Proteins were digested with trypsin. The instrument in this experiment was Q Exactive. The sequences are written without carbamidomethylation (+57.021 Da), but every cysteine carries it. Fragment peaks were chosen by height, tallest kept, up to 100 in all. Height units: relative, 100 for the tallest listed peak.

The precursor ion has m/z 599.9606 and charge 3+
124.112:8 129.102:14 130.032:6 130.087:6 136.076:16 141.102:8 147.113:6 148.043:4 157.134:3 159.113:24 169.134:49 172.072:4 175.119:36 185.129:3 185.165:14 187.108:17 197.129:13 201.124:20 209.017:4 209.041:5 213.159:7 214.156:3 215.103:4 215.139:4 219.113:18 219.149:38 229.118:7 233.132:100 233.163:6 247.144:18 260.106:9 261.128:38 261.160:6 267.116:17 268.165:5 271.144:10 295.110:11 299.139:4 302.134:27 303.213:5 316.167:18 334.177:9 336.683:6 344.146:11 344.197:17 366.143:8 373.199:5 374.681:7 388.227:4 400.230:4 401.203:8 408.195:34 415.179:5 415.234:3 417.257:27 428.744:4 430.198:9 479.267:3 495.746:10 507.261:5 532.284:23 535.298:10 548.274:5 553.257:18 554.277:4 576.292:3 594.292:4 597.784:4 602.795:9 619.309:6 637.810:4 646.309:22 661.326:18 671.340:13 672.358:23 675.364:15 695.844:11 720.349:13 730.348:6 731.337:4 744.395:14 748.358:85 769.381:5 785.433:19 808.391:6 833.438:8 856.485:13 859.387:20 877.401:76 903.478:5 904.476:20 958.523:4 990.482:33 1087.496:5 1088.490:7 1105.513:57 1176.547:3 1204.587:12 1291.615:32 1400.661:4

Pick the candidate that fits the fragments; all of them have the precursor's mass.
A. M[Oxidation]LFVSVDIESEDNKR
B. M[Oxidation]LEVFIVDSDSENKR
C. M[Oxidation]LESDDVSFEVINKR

Option: A; peptide: M[Oxidation]LFVSVDIESEDNKR. The number of matched b and y ions is 23 for A, 7 for B and 5 for C.

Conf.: 99%
Interpreted peaks: 233.132 -> a(2) | 748.358 -> y(6) | 877.401 -> y(7) | 1105.513 -> y(9) | 261.128 -> b(2) | 219.149 -> internal FV-CO | 175.119 -> y(1) | 408.195 -> b(3) | 990.482 -> y(8) | 1291.615 -> y(11) | 417.257 -> y(3) | 302.134 -> internal SVD | 159.113 -> internal VS-CO | 532.284 -> y(4) | 646.309 -> y(11)++ | 201.124 -> internal DI-CO | 859.387 -> y(7)-H2O | 553.257 -> y(9)++ | 316.167 -> internal FVS-H2O | 247.144 -> internal FV | 661.326 -> y(5) | 187.108 -> internal VS | 344.197 -> b(3)-CH4SO | 744.395 -> b(7)-CH4SO | 197.129 -> b(2)-CH4SO | 1204.587 -> y(10) | 695.844 -> y(12)++ | 495.746 -> y(8)++ | 334.177 -> internal FVS | 602.795 -> y(10)++ | 430.198 -> y(7)-H2O++ | 401.203 -> internal VSVD | 229.118 -> internal DI | 374.681 -> y(6)++ | 1088.490 -> y(9)-NH3 | 261.160 -> internal LF | 730.348 -> y(6)-H2O | 233.163 -> internal LF-CO | 808.391 -> b(7) | 303.213 -> y(2) | 1087.496 -> y(9)-H2O | 769.381 -> y(13)++ | 507.261 -> b(4) | 215.103 -> internal VD | 594.292 -> b(5) | 731.337 -> y(6)-NH3 | 400.230 -> y(3)-NH3 | 479.267 -> a(4)
Apparently also in the isolation window: DDIALHFNVR, charge 2, m/z 600.31; its peaks: 344.146 -> b(3) | 388.227 -> y(3) | 415.179 -> b(4) | 535.298 -> y(4) | 672.358 -> y(5)